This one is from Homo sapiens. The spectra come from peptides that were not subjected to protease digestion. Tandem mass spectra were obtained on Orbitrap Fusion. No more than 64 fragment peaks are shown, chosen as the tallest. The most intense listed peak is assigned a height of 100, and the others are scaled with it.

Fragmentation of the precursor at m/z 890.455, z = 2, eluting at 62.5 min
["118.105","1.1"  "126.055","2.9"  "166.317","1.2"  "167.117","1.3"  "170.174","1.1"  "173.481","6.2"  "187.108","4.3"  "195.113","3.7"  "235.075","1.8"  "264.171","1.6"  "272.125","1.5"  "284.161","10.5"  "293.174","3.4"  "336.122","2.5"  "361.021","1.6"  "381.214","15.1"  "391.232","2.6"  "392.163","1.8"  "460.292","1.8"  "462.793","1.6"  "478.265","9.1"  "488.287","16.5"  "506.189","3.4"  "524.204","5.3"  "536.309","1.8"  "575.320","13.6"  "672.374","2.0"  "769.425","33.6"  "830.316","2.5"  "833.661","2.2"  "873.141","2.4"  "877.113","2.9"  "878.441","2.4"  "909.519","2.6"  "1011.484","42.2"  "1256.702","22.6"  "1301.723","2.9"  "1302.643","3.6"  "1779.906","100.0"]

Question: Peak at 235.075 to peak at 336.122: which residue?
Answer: Gap 101.047: threonine (T), residue mass 101.048.

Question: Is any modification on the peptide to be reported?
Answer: Yes. To be listed: oxidation on M2.

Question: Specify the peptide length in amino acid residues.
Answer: Residues: 18.

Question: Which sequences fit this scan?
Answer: SM(ox)TSTPPPPVPPPPPPPA
Match confidence: 0.99
Competing matches: n/a

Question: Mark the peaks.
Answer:
ion	m/z
int PP-CO	167.117
y2	187.108
int PP	195.113
b2	235.075
b3-CH4SO	272.125
y3	284.161
b3	336.122
y4	381.214
int PPPV	391.232
y5	478.265
int PPPPV	488.287
b5-H2O	506.189
b5	524.204
y6	575.320
y7	672.374
y8	769.425
b10	1011.484
y13	1256.702
b13	1302.643
precursor	1779.906

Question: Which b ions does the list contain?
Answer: b2, b3, b5, b10 and b13.

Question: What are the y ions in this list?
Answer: y2, y3, y4, y5, y6, y7, y8 and y13.